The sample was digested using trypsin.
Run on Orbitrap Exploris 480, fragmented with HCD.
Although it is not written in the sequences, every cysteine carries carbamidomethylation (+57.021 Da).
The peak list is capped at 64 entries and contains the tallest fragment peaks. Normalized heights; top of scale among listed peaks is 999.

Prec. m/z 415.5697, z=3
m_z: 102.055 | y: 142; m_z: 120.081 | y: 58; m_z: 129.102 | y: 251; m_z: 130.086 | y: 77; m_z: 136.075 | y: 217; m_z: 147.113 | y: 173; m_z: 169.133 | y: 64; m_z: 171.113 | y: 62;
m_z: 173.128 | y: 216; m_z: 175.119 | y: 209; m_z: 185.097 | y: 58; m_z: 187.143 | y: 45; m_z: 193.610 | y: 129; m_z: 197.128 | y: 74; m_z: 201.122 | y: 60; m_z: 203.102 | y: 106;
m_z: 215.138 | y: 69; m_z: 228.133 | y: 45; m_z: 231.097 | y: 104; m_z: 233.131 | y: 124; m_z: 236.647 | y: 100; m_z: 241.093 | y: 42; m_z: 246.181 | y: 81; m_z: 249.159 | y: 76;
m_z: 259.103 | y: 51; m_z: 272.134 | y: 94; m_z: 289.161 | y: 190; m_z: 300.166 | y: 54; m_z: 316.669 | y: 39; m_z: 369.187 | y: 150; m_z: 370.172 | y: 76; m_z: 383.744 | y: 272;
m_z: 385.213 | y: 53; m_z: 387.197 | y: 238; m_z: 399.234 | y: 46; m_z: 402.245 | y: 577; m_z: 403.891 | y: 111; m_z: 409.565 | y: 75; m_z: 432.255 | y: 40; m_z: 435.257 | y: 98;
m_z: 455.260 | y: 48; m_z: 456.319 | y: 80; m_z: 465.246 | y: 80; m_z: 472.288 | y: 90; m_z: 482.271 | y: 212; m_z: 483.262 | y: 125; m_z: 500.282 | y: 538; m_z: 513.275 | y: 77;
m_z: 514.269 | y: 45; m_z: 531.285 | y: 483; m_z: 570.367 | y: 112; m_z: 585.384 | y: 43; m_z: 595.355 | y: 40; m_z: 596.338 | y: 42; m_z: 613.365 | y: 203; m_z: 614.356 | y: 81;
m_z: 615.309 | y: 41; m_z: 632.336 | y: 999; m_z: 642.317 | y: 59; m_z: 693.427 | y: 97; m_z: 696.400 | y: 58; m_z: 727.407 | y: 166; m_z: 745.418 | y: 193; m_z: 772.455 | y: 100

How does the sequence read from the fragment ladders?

Precursor m/z 415.5697, charge 3+, neutral mass 1243.687 Da.

y series read C-terminus first; origin at water plus a proton (19.018):
y1 175.119: +156.101 = R
y2 289.161: +114.042 = N
y3 402.245: +113.084 = L/I
y4 531.285: +129.040 = E
y5 632.336: +101.051 = T
y6 745.418: +113.082 = L/I
The last y ion falls 499.28 short of MH+, which corresponds to a gap (residues unknown)

Starting from a proton (1.007), the b series reads from the N-terminus:
b(n) 300.166: +299.159 = a gap (could be L/I + W, in either order)
b(n) 387.197: +87.031 = S
b(n) 500.282: +113.085 = L/I
b(n) 613.365: +113.083 = L/I

Reading, N- to C-terminus: [299.159 Da]SLLTELNR (unresolved stretches are given as masses). I and L are not distinguished.

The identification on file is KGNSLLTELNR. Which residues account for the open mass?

299.159 = KGN (calculated 299.159)
The whole peptide comes to 1243.688 Da, against 1243.687 measured.

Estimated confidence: high
Fragment matches: y(5) 632.34; y(3) 402.25; b(5) 500.28; y(4) 531.29; b(4) 387.20; int(SL-CO) 173.13; b(5)-H2O 482.27; y(1) 175.12; b(6) 613.37; y(6) 745.42; y(2) 289.16; y(6)-H2O 727.41; b(4)-H2O 369.19; imm. E 102.06; int(TE-CO) 203.10; int(TE) 231.10; y(2)-NH3 272.13; a(5) 472.29; y(4)-H2O 513.28; b(4)-NH3 370.17; prec-H2O+++ 409.57; int(LT-H2O) 197.13; int(LT) 215.14; int(SL) 201.12; b(4)-H2O++ 185.10; b(7)-H2O 696.40; b(3) 300.17; int(GNS) 259.10; int(LT-CO) 187.14; int(LN) 228.13; b(6)-NH3 596.34; int(GNS-H2O) 241.09; y(5)-NH3 615.31; b(6)-H2O 595.36; y(5)++ 316.67